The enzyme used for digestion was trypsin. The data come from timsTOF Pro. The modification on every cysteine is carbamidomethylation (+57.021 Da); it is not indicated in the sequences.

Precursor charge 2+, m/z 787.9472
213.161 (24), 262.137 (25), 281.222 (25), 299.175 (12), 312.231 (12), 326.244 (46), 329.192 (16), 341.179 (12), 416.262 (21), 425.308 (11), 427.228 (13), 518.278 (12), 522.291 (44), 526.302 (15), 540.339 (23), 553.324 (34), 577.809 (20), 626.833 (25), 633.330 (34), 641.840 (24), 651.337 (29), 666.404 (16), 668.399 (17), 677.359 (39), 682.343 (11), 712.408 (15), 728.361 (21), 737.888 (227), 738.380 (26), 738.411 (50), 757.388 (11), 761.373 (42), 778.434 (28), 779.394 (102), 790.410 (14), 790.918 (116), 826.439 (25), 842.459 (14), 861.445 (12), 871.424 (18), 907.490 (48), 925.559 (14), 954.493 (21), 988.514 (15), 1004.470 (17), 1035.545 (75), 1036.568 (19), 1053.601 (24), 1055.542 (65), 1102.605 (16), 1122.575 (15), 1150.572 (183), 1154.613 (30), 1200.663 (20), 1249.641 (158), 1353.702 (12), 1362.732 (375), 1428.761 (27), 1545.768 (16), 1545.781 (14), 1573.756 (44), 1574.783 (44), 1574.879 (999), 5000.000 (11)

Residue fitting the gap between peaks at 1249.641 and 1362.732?
That is a gap of 113.091, so it matches leucine or isoleucine (L/I) (residue mass 113.084).

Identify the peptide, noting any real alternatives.
VILVDQKQEFLDK (firm, 99%)

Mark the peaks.
b2 = 213.16 | y2 = 262.14 | b3 = 326.24 | b4 = 425.31 | y8^2 = 518.28 | y4 = 522.29 | b5 = 540.34 | y5-H2O = 633.33 | y5 = 651.34 | b6 = 668.40 | y12^2 = 738.41 | y6-H2O = 761.37 | y6 = 779.39 | y7 = 907.49 | y8 = 1035.55 | b9-NH3 = 1036.57 | b9 = 1053.60 | y9 = 1150.57 | b10 = 1200.66 | y10 = 1249.64 | y11 = 1362.73 | b12 = 1428.76 | precursor = 1574.88

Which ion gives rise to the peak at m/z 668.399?
Assignment for m/z 668.399: b6, i.e. the first 6 residues (VILVDQ), charge 1+.

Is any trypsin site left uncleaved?
1 missed: after K7.